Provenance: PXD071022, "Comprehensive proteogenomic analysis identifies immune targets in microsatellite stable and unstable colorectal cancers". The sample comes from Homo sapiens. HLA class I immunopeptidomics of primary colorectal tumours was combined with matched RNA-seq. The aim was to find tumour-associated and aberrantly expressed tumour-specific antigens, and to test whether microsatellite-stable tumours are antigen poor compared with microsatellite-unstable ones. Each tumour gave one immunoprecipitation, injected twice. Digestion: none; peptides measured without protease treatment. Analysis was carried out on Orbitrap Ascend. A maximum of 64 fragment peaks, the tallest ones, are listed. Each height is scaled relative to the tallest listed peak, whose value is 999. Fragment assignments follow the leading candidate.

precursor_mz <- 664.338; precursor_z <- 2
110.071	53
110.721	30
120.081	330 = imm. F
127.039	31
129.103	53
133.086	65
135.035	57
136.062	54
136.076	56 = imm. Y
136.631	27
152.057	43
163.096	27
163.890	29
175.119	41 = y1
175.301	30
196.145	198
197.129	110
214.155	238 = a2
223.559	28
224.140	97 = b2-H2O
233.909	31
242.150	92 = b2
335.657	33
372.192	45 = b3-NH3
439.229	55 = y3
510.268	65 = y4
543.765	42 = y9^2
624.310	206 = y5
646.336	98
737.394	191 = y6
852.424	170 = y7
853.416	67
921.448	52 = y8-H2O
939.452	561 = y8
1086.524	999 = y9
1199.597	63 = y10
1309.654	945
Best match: QIFSDLNATYR
Posterior probability: 0.99
PTMs: none; Calculated monoisotopic mass: 1326.6568 Da; Matched intensity: 62%; Backbone bonds with an ion: 9 of 10; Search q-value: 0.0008; Protein match: U2 snRNP-associated SURP motif-containing protein (U2SURP, O15042); Taxon: Homo sapiens